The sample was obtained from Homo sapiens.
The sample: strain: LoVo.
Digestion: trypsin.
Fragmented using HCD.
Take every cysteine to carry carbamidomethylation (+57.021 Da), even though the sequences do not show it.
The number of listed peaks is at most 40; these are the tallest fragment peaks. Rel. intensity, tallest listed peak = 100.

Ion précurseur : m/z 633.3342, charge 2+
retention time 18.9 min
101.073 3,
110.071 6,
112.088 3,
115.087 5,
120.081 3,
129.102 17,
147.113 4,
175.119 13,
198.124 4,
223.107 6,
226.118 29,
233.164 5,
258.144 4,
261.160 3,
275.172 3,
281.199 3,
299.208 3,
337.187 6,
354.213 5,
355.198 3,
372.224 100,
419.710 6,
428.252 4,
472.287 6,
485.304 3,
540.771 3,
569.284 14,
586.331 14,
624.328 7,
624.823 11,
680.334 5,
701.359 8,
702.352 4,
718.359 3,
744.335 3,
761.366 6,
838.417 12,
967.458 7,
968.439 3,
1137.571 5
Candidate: KGIEHDNPISR
Certainty: secure
Theoretical neutral mass: 1264.6524 Da
Mass error: +1.1 ppm
Intensity explained: 37%
Cleavages seen: 8 of 10
Protein match: Transformation/transcription domain-associated protein (TRRAP, Q9Y4A5)
Location: 3604-3614
Matched peaks:
- imm(H), 110.07
- imm(R-NH3), 112.09
- y1, 175.12
- b3-H2O, 281.20
- b3, 299.21
- y7++, 419.71
- b4, 428.25
- y4, 472.29
- y9++, 540.77
- y10++, 569.28
- y5, 586.33
- parent-H2O++, 624.33
- parent-NH3++, 624.82
- b6, 680.33
- y6, 701.36
- y7, 838.42
- y8, 967.46
- y10, 1137.57